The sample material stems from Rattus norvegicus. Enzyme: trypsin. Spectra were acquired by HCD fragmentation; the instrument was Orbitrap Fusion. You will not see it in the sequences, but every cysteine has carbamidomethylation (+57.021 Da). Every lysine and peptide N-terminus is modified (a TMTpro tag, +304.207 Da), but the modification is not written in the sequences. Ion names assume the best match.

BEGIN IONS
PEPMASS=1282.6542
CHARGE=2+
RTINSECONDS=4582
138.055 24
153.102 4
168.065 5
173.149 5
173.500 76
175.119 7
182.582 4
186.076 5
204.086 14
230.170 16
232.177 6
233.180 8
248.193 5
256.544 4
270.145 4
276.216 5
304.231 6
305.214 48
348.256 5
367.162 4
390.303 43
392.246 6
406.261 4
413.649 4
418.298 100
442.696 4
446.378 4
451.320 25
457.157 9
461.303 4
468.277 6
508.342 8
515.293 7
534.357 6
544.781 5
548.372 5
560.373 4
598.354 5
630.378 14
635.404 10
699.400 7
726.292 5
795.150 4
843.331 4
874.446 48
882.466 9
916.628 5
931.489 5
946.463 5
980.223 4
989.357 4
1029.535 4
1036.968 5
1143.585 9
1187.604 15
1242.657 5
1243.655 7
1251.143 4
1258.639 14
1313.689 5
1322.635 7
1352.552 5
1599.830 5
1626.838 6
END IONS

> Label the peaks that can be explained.
451.320 (y1), 598.354 (y2), 699.400 (y3), 946.463 (y5), 1322.635 (y9), 418.298 (b1), 630.378 (b3), 874.446 (b5), 1143.585 (b8), 1242.657 (b9), 1313.689 (b10), 534.357 (y2-CH4SO), 635.404 (y3-CH4SO), 882.466 (y5-CH4SO), 1029.535 (y6-CH4SO), 1187.604 (y8-CH4SO), 1258.639 (y9-CH4SO), 1626.838 (y13-CH4SO), 390.303 (a1), 270.145 (int. PTA), 457.157 (int. PDED), 305.214 (whole tag), 1243.655 (b9+i)

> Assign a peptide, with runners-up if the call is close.
LPDEDPTAVAGTFSCTM(ox)K [0.90]

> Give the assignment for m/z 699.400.
m/z 699.400: y3, the last 3 residues (TMK), charge 1+.